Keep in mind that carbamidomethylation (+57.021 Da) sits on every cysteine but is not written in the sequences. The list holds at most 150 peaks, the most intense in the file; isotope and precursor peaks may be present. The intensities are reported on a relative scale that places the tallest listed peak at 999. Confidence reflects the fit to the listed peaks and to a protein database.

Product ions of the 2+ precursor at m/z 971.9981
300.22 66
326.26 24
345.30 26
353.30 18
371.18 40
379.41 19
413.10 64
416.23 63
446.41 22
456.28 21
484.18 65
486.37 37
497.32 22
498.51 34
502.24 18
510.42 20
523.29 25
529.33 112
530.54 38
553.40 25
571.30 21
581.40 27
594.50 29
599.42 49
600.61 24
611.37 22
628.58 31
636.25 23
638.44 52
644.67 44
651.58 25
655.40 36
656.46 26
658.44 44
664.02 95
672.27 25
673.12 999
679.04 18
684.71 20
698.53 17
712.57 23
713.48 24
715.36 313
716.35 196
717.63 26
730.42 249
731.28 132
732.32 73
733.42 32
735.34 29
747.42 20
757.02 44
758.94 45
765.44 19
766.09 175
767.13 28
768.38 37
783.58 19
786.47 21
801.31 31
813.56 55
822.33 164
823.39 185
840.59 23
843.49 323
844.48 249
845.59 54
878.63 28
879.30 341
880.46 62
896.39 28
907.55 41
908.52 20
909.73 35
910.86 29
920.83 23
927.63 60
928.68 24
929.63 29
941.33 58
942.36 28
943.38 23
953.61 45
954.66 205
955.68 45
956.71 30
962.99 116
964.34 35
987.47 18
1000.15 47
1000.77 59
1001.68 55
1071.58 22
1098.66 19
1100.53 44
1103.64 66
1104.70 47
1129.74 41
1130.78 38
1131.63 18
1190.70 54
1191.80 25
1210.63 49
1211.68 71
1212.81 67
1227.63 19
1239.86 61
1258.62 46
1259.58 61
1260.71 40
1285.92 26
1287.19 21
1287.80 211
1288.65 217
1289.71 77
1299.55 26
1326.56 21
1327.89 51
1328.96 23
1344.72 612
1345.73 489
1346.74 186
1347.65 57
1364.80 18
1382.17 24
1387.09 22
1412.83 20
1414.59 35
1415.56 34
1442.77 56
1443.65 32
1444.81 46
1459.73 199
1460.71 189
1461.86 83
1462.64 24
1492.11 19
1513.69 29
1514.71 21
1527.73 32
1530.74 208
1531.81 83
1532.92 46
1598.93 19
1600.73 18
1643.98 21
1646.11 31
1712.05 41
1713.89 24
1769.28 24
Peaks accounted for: 300.22 (b3) | 345.30 (y3) | 416.23 (y4) | 456.28 (a5) | 484.18 (b5) | 529.33 (y5) | 571.30 (a6) | 599.42 (b6) | 600.61 (b6 13C) | 658.44 (y6) | 664.02 (y13-H2O^2) | 673.12 (y13^2) | 715.36 (y7) | 730.42 (y14^2) | 735.34 (b8-H2O) | 766.09 (y15^2) | 822.33 (b9-H2O or y16^2) | 823.39 (b9-NH3) | 843.49 (y8) | 879.30 (y17^2) | 962.99 (precursor-H2O^2) | 1100.53 (b11) | 1103.64 (y10) | 1104.70 (y10 13C) | 1190.70 (y11) | 1191.80 (y11 13C) | 1210.63 (b12-H2O) | 1287.80 (y12) | 1344.72 (y13) | 1345.73 (y13 13C) | 1414.59 (b14) | 1415.56 (b14 13C) | 1459.73 (y14) | 1460.71 (y14 13C) | 1513.69 (y15-NH3) | 1514.71 (y15-NH3 13C) | 1527.73 (b15) | 1530.74 (y15) | 1531.81 (y15 13C)
Top hit: GEILADGPSMEKGELALGR
Reliability: near certain, 99%
Modified residues: none | Elemental formula: C82H139N23O29S | Monoisotopic mass: 1941.9830 Da | Share of listed intensity explained: 55% | Bond coverage: 14 of 18 | From protein: DNA-directed RNA polymerase subunit beta (rpoB, A0A7W0BZG7) | Location: 739-757 | Organism: Thermaerobacillus caldiproteolyticus | Precursor neutral mass: 1941.982 Da

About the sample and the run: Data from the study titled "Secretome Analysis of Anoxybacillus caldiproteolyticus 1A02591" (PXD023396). The sample analysed here came from Thermaerobacillus caldiproteolyticus. Culture supernatant after 12 h at 55°C in casein medium; proteins precipitated with TCA/acetone, denatured in guanidine-HCl, reduced, alkylated, trypsin digested, ZipTip C18 desalted; LC-MS/MS on LTQ Orbitrap Elite. The sample: strain: 1A02591; material: culture supernatant (secretome); medium: casein medium (0.3% casein, 0.2% yeast extract, artificial seawater, pH 7.5); time: 12 h growth at 55°C; extract: TCA/acetone precipitated proteins, trypsin digest; genome: JAEILW000000000. Proteolysis was carried out with trypsin. Data were collected with CID fragmentation on LTQ Orbitrap Elite. Low-resolution MS/MS; allow 0.5 m/z on fragment masses.